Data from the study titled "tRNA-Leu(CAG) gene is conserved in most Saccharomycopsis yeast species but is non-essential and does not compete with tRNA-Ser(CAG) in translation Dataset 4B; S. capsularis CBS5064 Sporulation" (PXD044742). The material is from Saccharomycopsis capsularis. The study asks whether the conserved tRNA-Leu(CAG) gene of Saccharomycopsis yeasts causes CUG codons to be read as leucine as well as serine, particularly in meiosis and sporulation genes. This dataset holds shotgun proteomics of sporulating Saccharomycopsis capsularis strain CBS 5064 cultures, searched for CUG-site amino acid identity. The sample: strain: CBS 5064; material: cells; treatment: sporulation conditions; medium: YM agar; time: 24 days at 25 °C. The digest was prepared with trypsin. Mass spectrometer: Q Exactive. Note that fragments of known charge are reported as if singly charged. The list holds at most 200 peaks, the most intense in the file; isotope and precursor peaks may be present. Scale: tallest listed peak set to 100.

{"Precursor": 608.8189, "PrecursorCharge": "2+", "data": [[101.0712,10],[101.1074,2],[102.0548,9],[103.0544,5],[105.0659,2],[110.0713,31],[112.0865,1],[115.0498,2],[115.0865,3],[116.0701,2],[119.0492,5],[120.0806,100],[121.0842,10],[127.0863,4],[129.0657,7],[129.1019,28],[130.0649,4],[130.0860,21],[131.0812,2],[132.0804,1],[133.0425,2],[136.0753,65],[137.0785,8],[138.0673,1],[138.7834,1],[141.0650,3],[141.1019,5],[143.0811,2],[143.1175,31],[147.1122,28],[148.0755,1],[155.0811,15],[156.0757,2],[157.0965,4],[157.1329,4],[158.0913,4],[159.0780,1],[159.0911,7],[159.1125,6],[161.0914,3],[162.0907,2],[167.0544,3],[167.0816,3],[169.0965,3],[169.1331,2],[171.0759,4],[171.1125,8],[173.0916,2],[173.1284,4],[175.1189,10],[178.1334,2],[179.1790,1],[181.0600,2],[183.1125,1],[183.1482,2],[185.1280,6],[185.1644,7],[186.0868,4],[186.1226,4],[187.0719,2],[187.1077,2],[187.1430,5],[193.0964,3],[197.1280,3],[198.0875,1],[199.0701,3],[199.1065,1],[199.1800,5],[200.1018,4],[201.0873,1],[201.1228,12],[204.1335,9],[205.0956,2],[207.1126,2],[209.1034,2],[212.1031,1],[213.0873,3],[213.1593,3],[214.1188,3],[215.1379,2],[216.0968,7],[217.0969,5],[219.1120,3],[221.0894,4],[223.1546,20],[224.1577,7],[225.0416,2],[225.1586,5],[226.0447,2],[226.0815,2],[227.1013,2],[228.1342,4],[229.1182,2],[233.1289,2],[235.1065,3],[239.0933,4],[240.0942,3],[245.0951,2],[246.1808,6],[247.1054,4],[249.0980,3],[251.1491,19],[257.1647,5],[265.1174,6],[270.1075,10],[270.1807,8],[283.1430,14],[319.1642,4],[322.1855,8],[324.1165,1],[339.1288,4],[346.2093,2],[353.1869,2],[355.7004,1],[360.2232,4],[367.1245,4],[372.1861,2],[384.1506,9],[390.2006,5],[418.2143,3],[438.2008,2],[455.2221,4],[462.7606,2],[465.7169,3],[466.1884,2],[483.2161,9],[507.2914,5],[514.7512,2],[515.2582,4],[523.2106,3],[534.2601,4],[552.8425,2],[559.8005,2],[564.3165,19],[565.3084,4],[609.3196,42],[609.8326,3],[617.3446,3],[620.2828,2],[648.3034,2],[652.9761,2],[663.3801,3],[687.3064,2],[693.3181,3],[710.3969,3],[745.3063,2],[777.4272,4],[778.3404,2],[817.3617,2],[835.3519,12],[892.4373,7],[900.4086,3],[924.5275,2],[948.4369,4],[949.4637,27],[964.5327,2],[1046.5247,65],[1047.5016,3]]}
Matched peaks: 147.1122 y1 +K; 246.1808 y2 +V; 360.2232 y3 +N; 507.2914 y4 +F; 564.3165 y5 +G; 663.3801 y6 +V; 777.4272 y7 +N; 949.4637 y9 +GD; 1046.5247 y10 +P; 171.1125 b2 +GL; 129.1019 y1-H2O; 130.0860 y1-NH3; 693.3181 b8-NH3; 143.1175 a2; 270.1075 PGD internal; 384.1506 PGDN internal; 483.2161 PGDNV internal; 101.1074 imm(K); 120.0806 imm(F); 121.0842 imm(F) iso1
Call: GLPGDNVGFNVK
Confidence: high
Alternative assignments: nothing close
Modified residues: none | Mass error: -1.3 ppm | Intensity explained: 37% | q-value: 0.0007 | Measured neutral mass: 1215.623 Da